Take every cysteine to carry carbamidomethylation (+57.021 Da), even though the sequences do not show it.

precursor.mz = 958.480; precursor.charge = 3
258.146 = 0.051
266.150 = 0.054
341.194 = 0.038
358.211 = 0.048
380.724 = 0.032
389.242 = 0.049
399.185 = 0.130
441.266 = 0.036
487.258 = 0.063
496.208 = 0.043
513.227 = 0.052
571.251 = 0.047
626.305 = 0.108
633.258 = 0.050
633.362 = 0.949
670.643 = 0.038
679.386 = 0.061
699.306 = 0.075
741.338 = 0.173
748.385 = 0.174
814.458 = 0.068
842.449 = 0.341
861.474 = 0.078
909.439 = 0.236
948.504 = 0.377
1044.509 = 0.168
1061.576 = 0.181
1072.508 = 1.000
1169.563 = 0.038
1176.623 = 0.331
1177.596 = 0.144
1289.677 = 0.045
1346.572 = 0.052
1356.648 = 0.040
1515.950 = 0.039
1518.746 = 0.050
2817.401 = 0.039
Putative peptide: DDPSRQPLYPSVDNLDLSIDPFLEK
Confidence: confident, 99%
Close rivals: none
PTMs: none
Molecular formula: C128H197N31O44
Theoretical neutral mass: 2872.4131 Da
Cleavages seen: 14 of 24
Protein match: Eukaryotic translation initiation factor 3 subunit H (BJF96_g5169, A0A2J8C3E7)
Location: 229-253
Measured neutral mass: 2872.418 Da
What each peak is: 389.242 [y3+], 633.362 [y5+], 748.385 [y6+], 861.474 [y7+], 948.504 [y8+], 1061.576 [y9+], 1176.623 [y10+], 1289.677 [y11+], 1518.746 [y13+], 571.251 [b5+], 699.306 [b6+], 909.439 [b8+], 1072.508 [b9+], 1169.563 [b10+], 258.146 [y2-H2O+], 1044.509 [a9+], 341.194 [int. PSR], 358.211 [int. PFL], 399.185 [int. PSVD], 487.258 [int. PFLE], 513.227 [int. PSVDN], 679.386 [int. PSRQPL]

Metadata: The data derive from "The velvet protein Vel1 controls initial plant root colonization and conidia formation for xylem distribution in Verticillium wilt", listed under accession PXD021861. Sample source (organism): Verticillium dahliae JR2. The study characterises the four velvet proteins of the plant-pathogenic fungus Verticillium dahliae (Vel1, Vel2, Vel3, Vos1) in development, secondary metabolism and tomato infection. For the proteomics part, GFP-tagged velvet proteins were affinity-purified from vegetative mycelium with GFP-Trap beads and compared with free GFP and wild-type controls to find interaction partners. Sample conditions: strain: JR2; material: mycelium; medium: potato dextrose medium; time: 72 h growth; extract: GFP-Trap affinity pull-down. The peptides come from proteins digested with trypsin. Instrument used: Q Exactive HF. Charge deconvolution was applied to those fragments whose charge was readable.